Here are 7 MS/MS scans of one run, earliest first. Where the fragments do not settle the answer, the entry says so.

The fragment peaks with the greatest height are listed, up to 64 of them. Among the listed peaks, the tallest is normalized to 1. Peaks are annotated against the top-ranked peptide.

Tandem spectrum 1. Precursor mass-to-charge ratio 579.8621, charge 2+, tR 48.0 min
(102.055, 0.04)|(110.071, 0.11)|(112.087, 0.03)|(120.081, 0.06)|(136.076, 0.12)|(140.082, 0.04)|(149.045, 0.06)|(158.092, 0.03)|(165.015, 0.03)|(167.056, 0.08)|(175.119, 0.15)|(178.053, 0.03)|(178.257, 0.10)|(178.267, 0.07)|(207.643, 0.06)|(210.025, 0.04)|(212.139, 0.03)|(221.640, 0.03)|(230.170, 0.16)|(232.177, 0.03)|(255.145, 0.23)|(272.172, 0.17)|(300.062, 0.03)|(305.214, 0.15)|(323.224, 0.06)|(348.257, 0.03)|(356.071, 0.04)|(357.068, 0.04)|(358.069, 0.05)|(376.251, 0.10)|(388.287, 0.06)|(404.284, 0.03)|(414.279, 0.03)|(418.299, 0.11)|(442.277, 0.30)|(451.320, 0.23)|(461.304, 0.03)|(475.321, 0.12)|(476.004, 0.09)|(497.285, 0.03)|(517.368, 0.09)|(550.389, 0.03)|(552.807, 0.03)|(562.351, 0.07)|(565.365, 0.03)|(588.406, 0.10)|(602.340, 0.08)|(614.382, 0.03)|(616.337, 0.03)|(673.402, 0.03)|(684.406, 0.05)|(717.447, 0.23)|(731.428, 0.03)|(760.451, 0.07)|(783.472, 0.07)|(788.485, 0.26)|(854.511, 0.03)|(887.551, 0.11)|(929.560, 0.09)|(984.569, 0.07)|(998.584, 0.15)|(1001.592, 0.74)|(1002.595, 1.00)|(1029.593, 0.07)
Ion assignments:
y(1) +R: 175.119
y(2) +P: 272.172
y(4) +AV: 442.277
y(4)(2+): 221.640
y(6) +LE: 684.406
y(7) +V: 783.472
b(1) +[TMTpro]-A: 376.251
b(2) +V: 475.321
b(3) +L: 588.406
b(4) +E: 717.447
b(5) +A: 788.485
b(6) +V: 887.551
y(1)-NH3: 158.092
y(2)-NH3: 255.145
a(1): 348.257
imm. E: 102.055
imm. R-NH3: 112.087
intact tag: 305.214
Peptide candidates:
1. [TMTpro]-AVLEAVPR (99%)
Elemental formula: C46[13C]7H92N12[15N]2O14
Precursor error: +0.3 ppm
Explained intensity: 33%
Backbone bonds with an ion: 7 of 7
Protein's organism: Mus musculus
Neutral mass: 1157.710 Da
Order not fixed by the main ion series: none

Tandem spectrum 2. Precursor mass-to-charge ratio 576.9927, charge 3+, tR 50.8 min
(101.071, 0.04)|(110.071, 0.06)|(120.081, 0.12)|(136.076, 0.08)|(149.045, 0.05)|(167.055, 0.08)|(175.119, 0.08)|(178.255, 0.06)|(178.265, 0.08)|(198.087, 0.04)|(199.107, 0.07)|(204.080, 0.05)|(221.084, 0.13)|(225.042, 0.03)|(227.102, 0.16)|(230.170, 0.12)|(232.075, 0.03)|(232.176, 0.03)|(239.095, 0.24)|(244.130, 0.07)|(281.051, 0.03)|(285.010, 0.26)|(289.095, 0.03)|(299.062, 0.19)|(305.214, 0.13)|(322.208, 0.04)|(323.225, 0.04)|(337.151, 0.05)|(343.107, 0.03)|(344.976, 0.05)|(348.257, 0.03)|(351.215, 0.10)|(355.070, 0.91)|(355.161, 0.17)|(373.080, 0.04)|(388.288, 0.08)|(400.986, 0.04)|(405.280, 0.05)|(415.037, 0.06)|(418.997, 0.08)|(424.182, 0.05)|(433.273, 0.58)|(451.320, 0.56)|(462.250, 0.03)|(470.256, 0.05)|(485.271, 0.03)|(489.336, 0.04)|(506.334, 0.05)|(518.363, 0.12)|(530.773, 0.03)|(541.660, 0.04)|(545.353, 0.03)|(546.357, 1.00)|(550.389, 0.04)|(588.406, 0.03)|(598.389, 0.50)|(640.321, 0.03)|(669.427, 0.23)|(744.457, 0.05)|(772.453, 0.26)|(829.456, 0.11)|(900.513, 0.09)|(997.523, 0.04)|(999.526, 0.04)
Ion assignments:
y(1) +K[TMTpro]: 451.320
y(2) +F: 598.389
y(3) +A: 669.427
y(4) +C[Carbamidomethyl]: 829.456
b(1) +[TMTpro]-Q: 433.273
b(2) +L: 546.357
b(4) +PE: 772.453
b(5) +Q: 900.513
a(1): 405.280
a(2): 518.363
a(4): 744.457
internal PE-CO: 199.107
internal C[Carbamidomethyl]A-CO: 204.080
internal PE: 227.102
internal C[Carbamidomethyl]A: 232.075
internal QC[Carbamidomethyl]: 289.095
internal PEQ-H2O: 337.151
internal PEQ: 355.161
imm. Q: 101.071
imm. F: 120.081
intact tag: 305.214
Peptide candidates:
1. [TMTpro]-QLPEQC[Carbamidomethyl]AFK[TMTpro] (99%)
Elemental formula: C65[13C]14H127N15[15N]4O21S
Precursor error: +2.1 ppm
Explained intensity: 55%
Backbone bonds with an ion: 7 of 8
Neutral mass: 1727.956 Da
Order not fixed by the main ion series: P3-E4

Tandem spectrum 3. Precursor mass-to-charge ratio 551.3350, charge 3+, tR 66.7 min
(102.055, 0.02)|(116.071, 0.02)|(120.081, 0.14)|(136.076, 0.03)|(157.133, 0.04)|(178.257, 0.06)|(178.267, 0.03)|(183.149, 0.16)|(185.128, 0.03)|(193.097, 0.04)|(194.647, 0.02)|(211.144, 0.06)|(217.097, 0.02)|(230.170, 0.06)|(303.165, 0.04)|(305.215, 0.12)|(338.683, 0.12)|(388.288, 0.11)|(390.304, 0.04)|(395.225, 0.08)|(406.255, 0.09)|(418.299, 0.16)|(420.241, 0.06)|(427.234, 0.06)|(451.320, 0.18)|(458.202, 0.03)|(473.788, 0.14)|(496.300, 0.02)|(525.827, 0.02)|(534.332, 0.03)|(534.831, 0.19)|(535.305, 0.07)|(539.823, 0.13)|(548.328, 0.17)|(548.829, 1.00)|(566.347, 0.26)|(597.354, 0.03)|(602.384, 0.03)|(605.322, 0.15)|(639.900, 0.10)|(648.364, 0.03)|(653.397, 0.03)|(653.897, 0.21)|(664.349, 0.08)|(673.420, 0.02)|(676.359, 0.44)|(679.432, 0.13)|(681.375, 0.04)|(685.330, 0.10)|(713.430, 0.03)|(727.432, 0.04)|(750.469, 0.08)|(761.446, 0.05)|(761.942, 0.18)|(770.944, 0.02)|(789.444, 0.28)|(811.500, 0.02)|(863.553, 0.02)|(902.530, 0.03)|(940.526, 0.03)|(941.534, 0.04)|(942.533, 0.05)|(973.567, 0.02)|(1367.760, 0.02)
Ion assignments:
y(1) +K[TMTpro]: 451.320
y(4) +EAV: 750.469
y(5) +I: 863.553
b(1) +[TMTpro]-L: 418.299
b(4) +QQD: 789.444
b(5) +I: 902.530
a(1): 390.304
a(4): 761.446
imm. E: 102.055
intact tag: 305.215
Peptide candidates:
1. [TMTpro]-LQQDIEAVK[TMTpro] (80%)
2. [TMTpro]-LQQDIAEVK[TMTpro] (10%)
Neutral mass: 1650.983 Da

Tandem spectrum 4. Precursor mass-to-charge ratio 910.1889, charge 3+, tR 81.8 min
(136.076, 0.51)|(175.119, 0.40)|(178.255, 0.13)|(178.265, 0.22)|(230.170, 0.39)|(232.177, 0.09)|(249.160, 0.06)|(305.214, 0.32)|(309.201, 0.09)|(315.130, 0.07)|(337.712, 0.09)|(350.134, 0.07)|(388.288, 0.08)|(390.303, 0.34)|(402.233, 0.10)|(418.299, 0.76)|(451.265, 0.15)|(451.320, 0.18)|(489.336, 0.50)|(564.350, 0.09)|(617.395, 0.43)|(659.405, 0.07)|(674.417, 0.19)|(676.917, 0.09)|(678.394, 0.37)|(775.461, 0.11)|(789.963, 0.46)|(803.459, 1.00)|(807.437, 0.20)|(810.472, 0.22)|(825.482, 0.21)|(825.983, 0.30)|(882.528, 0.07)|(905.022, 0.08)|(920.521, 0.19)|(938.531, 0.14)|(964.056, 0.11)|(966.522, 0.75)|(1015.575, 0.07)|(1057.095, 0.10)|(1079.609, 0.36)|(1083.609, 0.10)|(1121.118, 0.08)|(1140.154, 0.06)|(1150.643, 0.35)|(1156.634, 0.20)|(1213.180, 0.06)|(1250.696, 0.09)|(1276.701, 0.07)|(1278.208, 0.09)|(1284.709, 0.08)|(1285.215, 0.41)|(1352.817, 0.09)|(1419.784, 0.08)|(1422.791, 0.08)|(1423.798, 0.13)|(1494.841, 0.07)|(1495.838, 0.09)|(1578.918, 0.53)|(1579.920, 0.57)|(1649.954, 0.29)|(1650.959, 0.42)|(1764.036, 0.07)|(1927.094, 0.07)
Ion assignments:
y(1) +R: 175.119
y(3) +YL: 451.265
y(4) +I: 564.350
y(5) +N: 678.394
y(6) +E: 807.437
y(7) +I: 920.521
y(8) +K[TMTpro]: 1352.817
y(8)(2+): 676.917
y(10) +PE: 1578.918
y(10)(2+): 789.963
y(11) +A: 1649.954
y(11)(2+): 825.482
b(1) +[TMTpro]-L: 418.299
b(2) +A: 489.336
b(3) +Q: 617.395
b(4) +G: 674.417
b(5) +E: 803.459
b(6) +Y: 966.522
b(7) +I: 1079.609
b(8) +A: 1150.643
b(11)(2+) +PEK[TMTpro]: 905.022
a(1): 390.303
a(5): 775.461
a(6): 938.531
internal QGE: 315.130
internal GEY: 350.134
internal PEK[TMTpro]: 659.405
internal PEK[TMTpro]IEN: 1015.575
imm. Y: 136.076
intact tag: 305.214
y(11)(2+) 13C: 825.983
y(10) 13C: 1579.920
y(11) 13C: 1650.959
Peptide candidates:
1. [TMTpro]-LAQGEYIAPEK[TMTpro]IENIYLR (99%)
Elemental formula: C113[13C]14H204N26[15N]4O35
Precursor error: -0.3 ppm
Explained intensity: 74%
Backbone bonds with an ion: 15 of 17
Protein's organism: Mus musculus
Neutral mass: 2727.545 Da
Order not fixed by the main ion series: P9-E10, Y16-L17

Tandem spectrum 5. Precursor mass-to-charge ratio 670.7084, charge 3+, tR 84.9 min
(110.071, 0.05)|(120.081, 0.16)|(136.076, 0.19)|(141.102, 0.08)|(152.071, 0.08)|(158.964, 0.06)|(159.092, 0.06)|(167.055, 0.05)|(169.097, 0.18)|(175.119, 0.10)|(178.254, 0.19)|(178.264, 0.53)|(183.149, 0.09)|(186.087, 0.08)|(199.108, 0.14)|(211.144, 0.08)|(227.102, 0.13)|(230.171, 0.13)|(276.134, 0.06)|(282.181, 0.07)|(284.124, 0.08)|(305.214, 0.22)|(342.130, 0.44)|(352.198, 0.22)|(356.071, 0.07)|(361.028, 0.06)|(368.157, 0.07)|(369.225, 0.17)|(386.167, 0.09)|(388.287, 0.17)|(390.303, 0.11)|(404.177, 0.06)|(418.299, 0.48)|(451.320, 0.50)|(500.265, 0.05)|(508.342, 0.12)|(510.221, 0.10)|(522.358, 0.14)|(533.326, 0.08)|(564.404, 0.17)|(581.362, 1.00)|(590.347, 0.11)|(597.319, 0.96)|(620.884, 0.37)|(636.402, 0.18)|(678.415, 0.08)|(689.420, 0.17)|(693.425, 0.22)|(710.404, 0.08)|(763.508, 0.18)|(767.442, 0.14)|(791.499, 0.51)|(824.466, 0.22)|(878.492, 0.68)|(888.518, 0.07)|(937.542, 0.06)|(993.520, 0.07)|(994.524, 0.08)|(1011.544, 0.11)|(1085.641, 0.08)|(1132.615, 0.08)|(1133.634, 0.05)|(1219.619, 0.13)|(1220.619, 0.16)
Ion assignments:
y(1) +R: 175.119
y(3) +PP: 369.225
y(4) +M: 500.265
y(5) +P: 597.319
y(6) +I: 710.404
y(8) +PA: 878.492
y(9) +D: 993.520
y(11) +PE: 1219.619
b(1) +[TMTpro]-I: 418.299
b(2) +Y: 581.362
b(3) +P: 678.415
b(4) +L: 791.499
b(7) +PED: 1132.615
y(3)-NH3: 352.198
a(1): 390.303
a(4): 763.508
internal PA-CO: 141.102
internal PA: 169.097
internal PL-CO: 183.149
internal PE-CO: 199.108
internal PL: 211.144
internal PE: 227.102
internal PAI: 282.181
internal DPA: 284.124
internal PED: 342.130
internal PEDPA: 510.221
imm. Y: 136.076
intact tag: 305.214
y(9) 13C: 994.524
y(11) 13C: 1220.619
Peptide candidates:
1. [TMTpro]-IYPLPEDPAIPMPPR (99%)
Elemental formula: C88[13C]7H149N19[15N]2O24S
Precursor error: +2.6 ppm
Explained intensity: 59%
Backbone bonds with an ion: 11 of 14
Protein's organism: Mus musculus
Neutral mass: 2009.103 Da
Order not fixed by the main ion series: P5-E6, P8-A9

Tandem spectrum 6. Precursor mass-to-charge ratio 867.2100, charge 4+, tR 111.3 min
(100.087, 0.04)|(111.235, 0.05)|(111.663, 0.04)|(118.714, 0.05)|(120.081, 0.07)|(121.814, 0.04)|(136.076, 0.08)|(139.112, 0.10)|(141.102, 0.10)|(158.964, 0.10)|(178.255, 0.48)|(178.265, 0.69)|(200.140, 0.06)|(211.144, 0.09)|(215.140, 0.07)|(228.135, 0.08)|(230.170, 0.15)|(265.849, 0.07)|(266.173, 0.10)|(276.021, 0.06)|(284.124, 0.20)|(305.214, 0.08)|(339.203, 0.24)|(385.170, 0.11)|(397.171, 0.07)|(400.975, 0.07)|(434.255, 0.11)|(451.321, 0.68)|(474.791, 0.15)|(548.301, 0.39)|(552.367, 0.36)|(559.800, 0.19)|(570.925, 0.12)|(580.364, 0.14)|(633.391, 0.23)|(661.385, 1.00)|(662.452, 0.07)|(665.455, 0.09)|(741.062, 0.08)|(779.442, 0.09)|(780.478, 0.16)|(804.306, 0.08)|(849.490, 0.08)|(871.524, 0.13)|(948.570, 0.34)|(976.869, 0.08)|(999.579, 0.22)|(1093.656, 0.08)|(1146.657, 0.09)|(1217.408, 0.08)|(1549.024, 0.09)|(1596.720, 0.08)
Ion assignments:
y(1) +K[TMTpro]: 451.321
y(2) +T: 552.367
y(3) +L: 665.455
y(4) +D: 780.478
y(6) +PA: 948.570
y(6)(2+): 474.791
b(1) +[TMTpro]-E: 434.255
b(2) +N: 548.301
b(3) +I: 661.385
b(5) +PL: 871.524
b(6) +Q: 999.579
b(7) +F: 1146.657
a(3): 633.391
internal NI-CO: 200.140
internal IP: 211.144
internal LT: 215.140
internal NI: 228.135
internal PAD: 284.124
internal PLQ: 339.203
internal TPAD: 385.170
imm. F: 120.081
imm. Y: 136.076
intact tag: 305.214
Peptide candidates:
1. [TMTpro]-ENIPLQFSEDC[Carbamidomethyl]LYLNIYTPADLTK[TMTpro] (90%)
Elemental formula: C145[13C]14H247N31[15N]4O48S
Precursor error: +2.1 ppm
Explained intensity: 59%
Backbone bonds with an ion: 11 of 23
Protein's organism: Mus musculus
Neutral mass: 3464.811 Da
Order not fixed by the main ion series: P4-L5, S8-T18, P19-A20

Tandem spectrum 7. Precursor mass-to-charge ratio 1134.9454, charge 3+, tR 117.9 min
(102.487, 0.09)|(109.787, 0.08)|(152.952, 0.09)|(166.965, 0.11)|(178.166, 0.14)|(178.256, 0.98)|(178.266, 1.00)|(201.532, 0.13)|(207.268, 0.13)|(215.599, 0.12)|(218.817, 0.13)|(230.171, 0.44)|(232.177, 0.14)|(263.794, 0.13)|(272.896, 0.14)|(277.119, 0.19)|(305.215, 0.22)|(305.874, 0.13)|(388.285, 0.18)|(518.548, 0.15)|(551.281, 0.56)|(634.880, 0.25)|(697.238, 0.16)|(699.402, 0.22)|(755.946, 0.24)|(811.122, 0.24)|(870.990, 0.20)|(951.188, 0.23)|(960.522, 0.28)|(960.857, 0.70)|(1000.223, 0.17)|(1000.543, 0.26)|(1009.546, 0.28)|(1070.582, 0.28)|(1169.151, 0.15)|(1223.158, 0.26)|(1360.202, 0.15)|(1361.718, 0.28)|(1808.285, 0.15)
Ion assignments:
b(2) +[TMTpro]-MD: 551.281
b(6)(2+): 634.880
b(7)(2+) +E: 699.402
b(8)(2+) +L: 755.946
b(10)(2+) +TE: 870.990
y(19)-NH3(2+): 1361.718
intact tag: 305.215
Peptide candidates:
1. [TMTpro]-MDLTAK[TMTpro]ELTEEK[TMTpro]ETAFEFLSSA (60%)
Neutral mass: 3401.814 Da

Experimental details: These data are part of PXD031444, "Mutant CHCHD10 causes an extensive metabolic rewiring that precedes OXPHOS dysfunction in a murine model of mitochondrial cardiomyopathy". Taxonomy: Mus musculus. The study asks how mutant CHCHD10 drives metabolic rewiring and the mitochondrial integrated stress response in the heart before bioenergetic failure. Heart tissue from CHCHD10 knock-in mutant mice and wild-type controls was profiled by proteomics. Conditions of this sample: material: heart. The proteins were cleaved with trypsin. Measured on Orbitrap Fusion Lumos (HCD).